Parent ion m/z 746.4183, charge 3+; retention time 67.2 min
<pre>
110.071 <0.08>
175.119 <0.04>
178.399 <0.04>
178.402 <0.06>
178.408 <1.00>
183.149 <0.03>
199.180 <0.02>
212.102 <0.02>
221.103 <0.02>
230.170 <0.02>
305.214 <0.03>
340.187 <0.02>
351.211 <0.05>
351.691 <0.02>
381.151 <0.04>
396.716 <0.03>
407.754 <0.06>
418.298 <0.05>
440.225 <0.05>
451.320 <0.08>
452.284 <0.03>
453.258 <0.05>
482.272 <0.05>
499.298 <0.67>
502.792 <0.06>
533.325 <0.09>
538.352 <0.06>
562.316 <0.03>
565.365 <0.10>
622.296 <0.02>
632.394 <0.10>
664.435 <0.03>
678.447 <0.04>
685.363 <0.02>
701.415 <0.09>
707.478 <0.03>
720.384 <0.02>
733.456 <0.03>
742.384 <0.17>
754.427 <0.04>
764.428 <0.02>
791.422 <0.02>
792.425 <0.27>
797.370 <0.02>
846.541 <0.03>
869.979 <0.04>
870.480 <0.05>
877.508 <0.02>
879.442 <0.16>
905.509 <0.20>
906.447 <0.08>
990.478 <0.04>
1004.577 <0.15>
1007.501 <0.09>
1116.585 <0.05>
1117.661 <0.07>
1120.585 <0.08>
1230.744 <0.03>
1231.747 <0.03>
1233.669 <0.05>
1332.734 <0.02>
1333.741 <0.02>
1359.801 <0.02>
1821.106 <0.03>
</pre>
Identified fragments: 110.071 -> imm(H) | 175.119 -> y_1 | 212.102 -> internal-PN | 305.214 -> whole tag | 381.151 -> internal-HGAD | 418.298 -> b_1 | 440.225 -> y_8 2+ | 482.272 -> y_4-NH3 | 499.298 -> y_4 | 533.325 -> b_2 | 632.394 -> b_3 | 685.363 -> y_6 | 742.384 -> y_7 | 764.428 -> a_4 | 792.425 -> b_4 | 869.979 -> b_13 2+ | 870.480 -> b_13 2+ 13C | 877.508 -> a_5 | 879.442 -> y_8 | 905.509 -> b_5 | 990.478 -> y_9-NH3 | 1004.577 -> b_6 | 1007.501 -> y_9 | 1117.661 -> b_7 | 1120.585 -> y_10 | 1230.744 -> b_8 | 1231.747 -> b_8 13C | 1233.669 -> y_11 | 1332.734 -> y_12 | 1333.741 -> y_12 13C
Plausible peptides:
  [+304.2071]-IDVC[+57.0215]IVLLQHGADPNIR (near certain)
Modified residues: a TMTpro tag on the N-terminus and carbamidomethylation on C4 | Calculated monoisotopic mass: 2236.2323 Da | Share of listed intensity explained: 54% | Backbone bonds with an ion: 13 of 16 | Species: Homo sapiens | Residues the ladder does not order: A12-D13, P14-I16

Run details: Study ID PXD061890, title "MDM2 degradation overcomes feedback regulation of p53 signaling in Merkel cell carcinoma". Derived from Homo sapiens. Protease used: trypsin. Instrument: Orbitrap Fusion Lumos; fragmentation: HCD.